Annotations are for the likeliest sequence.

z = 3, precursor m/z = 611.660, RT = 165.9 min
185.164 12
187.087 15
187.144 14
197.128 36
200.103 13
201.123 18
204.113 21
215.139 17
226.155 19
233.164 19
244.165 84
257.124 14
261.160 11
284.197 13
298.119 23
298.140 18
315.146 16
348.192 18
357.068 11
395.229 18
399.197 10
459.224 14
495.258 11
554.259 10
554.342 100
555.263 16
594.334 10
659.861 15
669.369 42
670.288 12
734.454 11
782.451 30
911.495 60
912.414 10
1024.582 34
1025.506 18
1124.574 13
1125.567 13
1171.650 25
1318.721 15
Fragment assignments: y2 +PK 244.165 | y5 +GPR 554.342 | y6 +D 669.369 | y7 +L 782.451 | y8 +E 911.495 | y9 +I 1024.582 | y10 +F 1171.650 | y11 +F 1318.721 | y11++ 659.861 | b2 +WQ 315.146 | y2-H2O 226.155 | b2-NH3 298.119 | internal SI 201.123 | internal IF-CO 233.164 | internal IF 261.160 | internal SIF 348.192 | internal SIFF 495.258
Candidate sequences:
#1 WQSIFFIELDGPRPK - 0.99
PTMs: none | Elemental formula: C88H129N21O22 | Matched intensity: 61% | Backbone bonds with an ion: 9 of 14 | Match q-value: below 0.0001 | Organism: Chlorobaculum tepidum | Order not shown by the fragments: W1-Q2, S3-I4, G11-R13, P14-K15

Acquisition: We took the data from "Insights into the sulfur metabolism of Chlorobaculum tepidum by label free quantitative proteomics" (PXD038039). Source organism: Chlorobaculum tepidum TLS. Experimental condition: material: whole cell lysate; time: 20 hours post incubation. Proteins were cut into peptides with trypsin. The fragments were produced by HCD.